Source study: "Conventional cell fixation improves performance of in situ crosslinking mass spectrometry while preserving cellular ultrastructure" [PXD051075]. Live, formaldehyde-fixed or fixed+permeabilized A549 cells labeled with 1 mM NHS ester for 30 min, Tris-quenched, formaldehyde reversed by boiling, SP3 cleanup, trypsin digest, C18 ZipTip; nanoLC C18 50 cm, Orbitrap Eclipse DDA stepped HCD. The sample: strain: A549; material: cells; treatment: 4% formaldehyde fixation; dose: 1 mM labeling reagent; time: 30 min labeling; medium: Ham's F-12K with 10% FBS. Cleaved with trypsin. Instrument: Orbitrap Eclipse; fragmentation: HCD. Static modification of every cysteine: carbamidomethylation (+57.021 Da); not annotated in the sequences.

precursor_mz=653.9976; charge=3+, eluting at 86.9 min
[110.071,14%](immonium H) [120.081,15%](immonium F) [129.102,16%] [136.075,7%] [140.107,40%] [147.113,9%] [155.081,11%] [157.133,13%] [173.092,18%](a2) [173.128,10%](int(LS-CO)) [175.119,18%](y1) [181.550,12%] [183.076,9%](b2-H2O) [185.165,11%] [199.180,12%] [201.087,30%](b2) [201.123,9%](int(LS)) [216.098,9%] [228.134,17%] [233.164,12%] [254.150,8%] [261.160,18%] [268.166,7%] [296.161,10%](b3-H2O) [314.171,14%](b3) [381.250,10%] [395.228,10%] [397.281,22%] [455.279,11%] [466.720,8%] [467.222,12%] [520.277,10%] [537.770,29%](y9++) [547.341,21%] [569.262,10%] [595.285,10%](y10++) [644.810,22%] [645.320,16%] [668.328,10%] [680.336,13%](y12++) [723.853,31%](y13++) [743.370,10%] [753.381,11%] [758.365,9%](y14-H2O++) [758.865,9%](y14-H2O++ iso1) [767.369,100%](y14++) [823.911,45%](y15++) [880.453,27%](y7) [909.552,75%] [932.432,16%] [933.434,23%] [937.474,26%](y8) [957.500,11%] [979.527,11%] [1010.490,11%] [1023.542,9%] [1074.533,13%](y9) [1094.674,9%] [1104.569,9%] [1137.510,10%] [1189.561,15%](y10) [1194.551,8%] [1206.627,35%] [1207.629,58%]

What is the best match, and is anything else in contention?
EALLSSAVDHGSDEVKFR
Chance of being right: 99%

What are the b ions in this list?
b2 and b3.

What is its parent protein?
T-complex protein 1 subunit beta (CCT2, P78371, Homo sapiens), residues 139 to 156.